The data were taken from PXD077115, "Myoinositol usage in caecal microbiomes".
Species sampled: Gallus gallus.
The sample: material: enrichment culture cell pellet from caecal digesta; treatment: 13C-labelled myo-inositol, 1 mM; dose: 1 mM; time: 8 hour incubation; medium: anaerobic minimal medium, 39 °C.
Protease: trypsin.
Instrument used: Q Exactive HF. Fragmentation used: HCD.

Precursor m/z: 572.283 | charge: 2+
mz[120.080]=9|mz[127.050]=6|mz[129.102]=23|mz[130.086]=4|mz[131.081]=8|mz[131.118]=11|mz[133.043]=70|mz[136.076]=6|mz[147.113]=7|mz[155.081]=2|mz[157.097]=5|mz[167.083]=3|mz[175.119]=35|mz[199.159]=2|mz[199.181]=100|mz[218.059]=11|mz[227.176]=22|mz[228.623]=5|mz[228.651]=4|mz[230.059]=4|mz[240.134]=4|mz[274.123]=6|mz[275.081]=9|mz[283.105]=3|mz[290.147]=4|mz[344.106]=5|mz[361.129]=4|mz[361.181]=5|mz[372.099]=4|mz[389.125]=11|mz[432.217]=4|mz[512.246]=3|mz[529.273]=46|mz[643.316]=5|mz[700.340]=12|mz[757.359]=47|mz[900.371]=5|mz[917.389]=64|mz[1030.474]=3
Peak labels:
- y1, 175.12
- y2, 290.15
- y3, 361.18
- y4, 432.22
- y5, 529.27
- y6, 643.32
- y7, 700.34
- y8, 757.36
- y9, 917.39
- y10, 1030.47
- b2, 227.18
- y5-17, 512.25
- y9-17, 900.37
- a2, 199.18
- int C(+57.02)G, 218.06
- int PAA, 240.13
- int LC(+57.02), 274.12
- int C(+57.02)GG, 275.08
- int C(+57.02)GGN, 389.13
- immonium C(cam), 133.04
Top candidate: LLC(+57.02)GGNPAADR
Match probability: 0.99
Intensity explained: 80%; Cleavages seen: 10 of 10; From protein: aldehyde dehydrogenase (NAD(+)) (ALDH2, A0A8V1ABW8); Species: Gallus gallus; Precursor neutral mass: 1142.551 Da; Order not fixed by the main ion series: none